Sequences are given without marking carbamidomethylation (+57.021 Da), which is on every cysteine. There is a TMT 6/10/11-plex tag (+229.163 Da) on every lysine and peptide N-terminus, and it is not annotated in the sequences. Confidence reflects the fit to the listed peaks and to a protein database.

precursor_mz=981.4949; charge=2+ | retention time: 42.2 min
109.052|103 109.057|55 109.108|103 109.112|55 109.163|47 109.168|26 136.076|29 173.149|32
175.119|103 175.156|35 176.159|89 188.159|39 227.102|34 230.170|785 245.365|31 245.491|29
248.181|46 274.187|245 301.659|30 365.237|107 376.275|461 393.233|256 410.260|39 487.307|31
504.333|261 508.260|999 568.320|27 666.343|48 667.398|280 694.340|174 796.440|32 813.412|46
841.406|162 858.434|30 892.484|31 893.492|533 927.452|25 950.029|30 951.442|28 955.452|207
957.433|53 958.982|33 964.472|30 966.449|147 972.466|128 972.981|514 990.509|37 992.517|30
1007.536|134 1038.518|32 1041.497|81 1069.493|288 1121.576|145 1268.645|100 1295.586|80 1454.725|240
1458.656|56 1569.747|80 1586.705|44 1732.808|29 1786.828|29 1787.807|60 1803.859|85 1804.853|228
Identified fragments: 376.275 [y1 +K], 504.333 [y2 +Q], 667.398 [y3 +Y], 796.440 [y4 +E], 893.492 [y5 +P], 1007.536 [y6 +N], 1121.576 [y7 +N], 1268.645 [y8 +F], 1454.725 [y9 +W], 1569.747 [y10 +D], 393.233 [b1 +Y], 508.260 [b2 +D], 694.340 [b3 +W], 841.406 [b4 +F], 955.452 [b5 +N], 1069.493 [b6 +N], 1295.586 [b8 +PE], 1458.656 [b9 +Y], 1586.705 [b10 +Q], 487.307 [y2-NH3], 990.509 [y6-NH3], 365.237 [a1], 666.343 [a3], 813.412 [a4], 927.452 [a5], 1041.497 [a6], 972.981 [p-NH3^2+], 227.102 [int PE], 136.076 [Y immonium], 230.170 [cleaved tag]
Leading candidate: YDWFNNPEYQK - almost certain, 99%
Modifications: only the fixed ones
Molecular formula: C87[13C]8H130N18[15N]2O25
Calculated mass: 1960.9725 Da
Mass error: +1.4 ppm
Bonds covered: 10 of 10
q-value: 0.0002

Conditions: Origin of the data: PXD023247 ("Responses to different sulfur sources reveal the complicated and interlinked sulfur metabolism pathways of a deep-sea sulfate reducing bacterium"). This sample is of Oceanidesulfovibrio marinus origin. Protease: trypsin. Instrument: Q Exactive Plus; fragmentation: HCD.